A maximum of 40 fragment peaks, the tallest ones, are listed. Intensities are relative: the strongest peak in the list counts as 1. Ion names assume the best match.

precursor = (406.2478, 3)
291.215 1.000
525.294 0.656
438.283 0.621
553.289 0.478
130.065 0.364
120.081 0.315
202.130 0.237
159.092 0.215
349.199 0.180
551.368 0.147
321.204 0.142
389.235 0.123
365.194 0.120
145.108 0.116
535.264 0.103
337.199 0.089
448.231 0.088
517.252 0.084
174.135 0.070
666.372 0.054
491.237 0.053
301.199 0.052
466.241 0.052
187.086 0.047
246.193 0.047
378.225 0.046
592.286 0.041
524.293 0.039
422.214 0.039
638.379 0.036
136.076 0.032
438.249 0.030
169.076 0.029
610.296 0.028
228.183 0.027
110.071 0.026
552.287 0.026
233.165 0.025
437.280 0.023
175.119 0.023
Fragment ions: 120.081 imm(F), 145.108 whole tag, 174.135 a1+, 202.130 b1+, 291.215 y1+, 321.204 a2+, 349.199 b2+, 378.225 a3+, 438.283 y2+, 525.294 a4+, 551.368 y3+, 553.289 b4+, 638.379 a5+, 666.372 b5+
Likeliest peptide: (itraq4)-GFGFILFK(itraq4), very high
Precursor error: -3.6 ppm | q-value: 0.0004 | Observed mass: 1215.722 Da

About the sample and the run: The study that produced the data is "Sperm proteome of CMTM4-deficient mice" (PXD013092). The biological material was derived from Mus musculus. Proteolytic enzyme: trypsin. Note that the instrument was Q Exactive.